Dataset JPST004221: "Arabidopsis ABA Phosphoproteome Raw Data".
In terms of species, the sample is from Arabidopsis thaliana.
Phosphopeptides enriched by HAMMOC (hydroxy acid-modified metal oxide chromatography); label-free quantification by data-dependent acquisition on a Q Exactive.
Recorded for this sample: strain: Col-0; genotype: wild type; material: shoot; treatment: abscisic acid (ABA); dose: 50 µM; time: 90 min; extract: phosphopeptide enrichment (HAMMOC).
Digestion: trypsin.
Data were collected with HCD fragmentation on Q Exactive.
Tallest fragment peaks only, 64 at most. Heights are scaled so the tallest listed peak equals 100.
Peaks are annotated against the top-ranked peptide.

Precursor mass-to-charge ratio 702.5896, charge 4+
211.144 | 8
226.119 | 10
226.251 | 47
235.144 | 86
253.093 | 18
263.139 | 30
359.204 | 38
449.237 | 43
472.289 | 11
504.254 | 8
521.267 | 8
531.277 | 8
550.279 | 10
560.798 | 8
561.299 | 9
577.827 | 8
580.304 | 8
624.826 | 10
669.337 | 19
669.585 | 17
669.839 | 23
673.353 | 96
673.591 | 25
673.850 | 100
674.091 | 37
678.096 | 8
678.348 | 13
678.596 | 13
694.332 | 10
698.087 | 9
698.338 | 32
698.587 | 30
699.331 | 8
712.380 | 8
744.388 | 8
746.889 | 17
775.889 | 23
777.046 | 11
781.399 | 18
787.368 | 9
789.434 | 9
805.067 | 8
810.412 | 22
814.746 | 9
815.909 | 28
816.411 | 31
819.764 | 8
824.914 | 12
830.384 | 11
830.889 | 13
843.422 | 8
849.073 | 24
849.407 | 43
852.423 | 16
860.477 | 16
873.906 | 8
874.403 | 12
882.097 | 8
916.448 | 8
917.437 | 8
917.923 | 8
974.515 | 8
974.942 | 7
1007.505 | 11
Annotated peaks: 673.85 -> y12²⁺ iso1; 673.35 -> y12²⁺; 235.14 -> a2; 449.24 -> y12³⁺; 849.41 -> b23³⁺; 359.20 -> y3; 698.34 -> prec-NH3⁴⁺; 816.41 -> y7-NH3; 263.14 -> b2; 698.59 -> prec-NH3⁴⁺ iso1; 849.07 -> y23³⁺; 781.40 -> y14-H3PO4²⁺; 746.89 -> y13²⁺; 860.48 -> b8; 678.35 -> prec-H3PO4⁴⁺ iso1; 678.60 -> prec-H3PO4⁴⁺ iso2; 830.89 -> y14²⁺ iso1; 824.91 -> y15-H3PO4²⁺; 874.40 -> y15²⁺ iso1; 830.38 -> y14²⁺; 1007.51 -> y9; 472.29 -> y4; 624.83 -> y11²⁺; 226.12 -> int. PQ; 787.37 -> y21³⁺; 698.09 -> prec-H2O⁴⁺; 561.30 -> y10²⁺ iso1; 789.43 -> b7; 211.14 -> int. PL; 531.28 -> b10²⁺; 678.10 -> prec-H3PO4⁴⁺; 882.10 -> y24³⁺; 873.91 -> y15²⁺; 974.52 -> b9; 504.25 -> y9²⁺; 560.80 -> y10²⁺
Hits:
#1 YVGKPLMANSSS[+79.9663]FPQLSSSHHIPSR: probable, 95%
Mods: phosphorylation on S12 | Molecular formula: C120H188N35O39PS | Matched intensity: 66% | Cleavages seen: 16 of 24 | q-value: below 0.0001 | Measured neutral mass: 2806.329 Da | Stretches of unproven order: G3-K4, P5-M7, S17-H21, S24-R25